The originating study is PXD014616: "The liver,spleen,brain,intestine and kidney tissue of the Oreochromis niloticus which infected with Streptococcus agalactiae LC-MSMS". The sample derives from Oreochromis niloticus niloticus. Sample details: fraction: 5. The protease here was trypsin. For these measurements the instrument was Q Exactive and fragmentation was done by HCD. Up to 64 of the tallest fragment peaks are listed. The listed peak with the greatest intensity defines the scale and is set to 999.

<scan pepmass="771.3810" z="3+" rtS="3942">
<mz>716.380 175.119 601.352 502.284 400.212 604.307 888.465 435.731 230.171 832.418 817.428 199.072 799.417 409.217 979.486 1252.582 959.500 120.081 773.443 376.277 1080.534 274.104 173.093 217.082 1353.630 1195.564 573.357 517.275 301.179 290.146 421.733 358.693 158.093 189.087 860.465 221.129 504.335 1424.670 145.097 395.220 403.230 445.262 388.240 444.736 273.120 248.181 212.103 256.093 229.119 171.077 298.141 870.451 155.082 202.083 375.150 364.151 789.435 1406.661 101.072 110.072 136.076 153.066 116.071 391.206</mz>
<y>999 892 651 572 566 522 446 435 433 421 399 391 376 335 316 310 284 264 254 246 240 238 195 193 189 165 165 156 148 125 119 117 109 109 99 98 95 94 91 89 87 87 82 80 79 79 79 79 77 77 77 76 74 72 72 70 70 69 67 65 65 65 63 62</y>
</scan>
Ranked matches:
1. [TMT6plex]-GTGGVDTAATGDTFDISNLDR: firm, 99%
Modifications: a TMT 6/10/11-plex tag on the N-terminus; Formula: C93[13C]4H155N26[15N]O38; Calculated mass: 2311.1131 Da; Bonds covered: 18 of 20; From protein: Creatine kinase S-type, mitochondrial (CKMT2, A0A669ECY2); Position in protein: 352-372; Order not shown by the fragments: G1-T2, D15-I16
Peak annotations: 120.081 Imm-F, 145.097 int TA-CO, 155.082 int TA-H2O, 158.093 y1-NH3, 173.093 int TA, 175.119 y1, 189.087 int DT-CO, 199.072 int DT-H2O, 202.083 int SN, 217.082 int DT, 229.119 int DI, 230.171 tag ion, 256.093 int TGD-H2O, 273.120 y2-NH3, 274.104 int TGD, 290.146 y2, 364.151 int DTF, 375.150 int TGDT, 388.240 b2, 403.230 y3, 445.262 b3, 502.284 b4, 517.275 y4, 573.357 a5, 601.352 b5, 604.307 y5, 716.380 b6, 789.435 a7, 799.417 b7-H2O, 817.428 b7, 832.418 y7, 860.465 a8, 870.451 b8-H2O, 888.465 b8, 959.500 b9, 979.486 y8, 1080.534 y9, 1195.564 y10, 1252.582 y11, 1353.630 y12, 1406.661 y13-H2O, 1424.670 y13